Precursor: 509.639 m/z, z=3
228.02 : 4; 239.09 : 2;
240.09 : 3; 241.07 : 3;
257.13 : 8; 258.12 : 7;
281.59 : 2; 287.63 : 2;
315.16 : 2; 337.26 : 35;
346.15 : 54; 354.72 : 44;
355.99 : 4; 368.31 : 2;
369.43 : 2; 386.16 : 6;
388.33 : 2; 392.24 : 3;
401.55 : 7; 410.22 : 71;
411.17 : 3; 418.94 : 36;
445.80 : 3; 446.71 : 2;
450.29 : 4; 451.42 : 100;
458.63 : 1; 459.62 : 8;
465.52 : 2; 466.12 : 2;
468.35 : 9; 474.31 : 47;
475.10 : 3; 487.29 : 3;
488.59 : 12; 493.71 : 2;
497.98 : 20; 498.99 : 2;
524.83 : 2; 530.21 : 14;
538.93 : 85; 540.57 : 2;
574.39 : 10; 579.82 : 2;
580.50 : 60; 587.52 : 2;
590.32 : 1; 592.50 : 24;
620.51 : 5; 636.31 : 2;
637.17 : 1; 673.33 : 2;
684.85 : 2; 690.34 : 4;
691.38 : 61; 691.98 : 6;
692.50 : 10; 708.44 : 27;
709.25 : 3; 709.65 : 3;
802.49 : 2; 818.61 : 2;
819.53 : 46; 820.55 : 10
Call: (+304.21)-SISVQQEK(+304.21)
Estimated confidence: 0.99
Molecular formula: C54[13C]14H117N13[15N]4O21; Theoretical neutral mass: 1525.8961 Da; Cleavages seen: 6 of 7; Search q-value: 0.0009; Protein: ATP synthase peripheral stalk subunit b, mitochondrial (Atp5pb, Q9CQQ7); Taxon: Mus musculus; Measured neutral mass: 1525.895 Da; Stretches of unproven order: I2-S3
Ion assignments: 451.42 y1, 538.93 b7^2, 410.22 b5^2, 691.38 b4, 580.50 y2, 346.15 b4^2, 474.31 b6^2, 819.53 b5, 354.72 y3^2, 418.94 y4^2, 337.26 b4-H2O^2, 708.44 y3, 592.50 b3, 574.39 b3-H2O, 820.55 b5 M+1, 468.35 y5^2, 487.29 b2-H2O, 392.24 b1, 709.25 y3 M+1

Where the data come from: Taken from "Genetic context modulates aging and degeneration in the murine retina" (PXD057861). Sample species: Mus musculus. Sample details: material: retina; mixed conditions: nine mouse strains at 4, 12 and 18 months, both sexes, plus pooled carrier channel. The protein sample was treated with trypsin for digestion. Instrument = Orbitrap Eclipse; fragmentation = CID. Fragment m/z values are accurate only to about 0.5.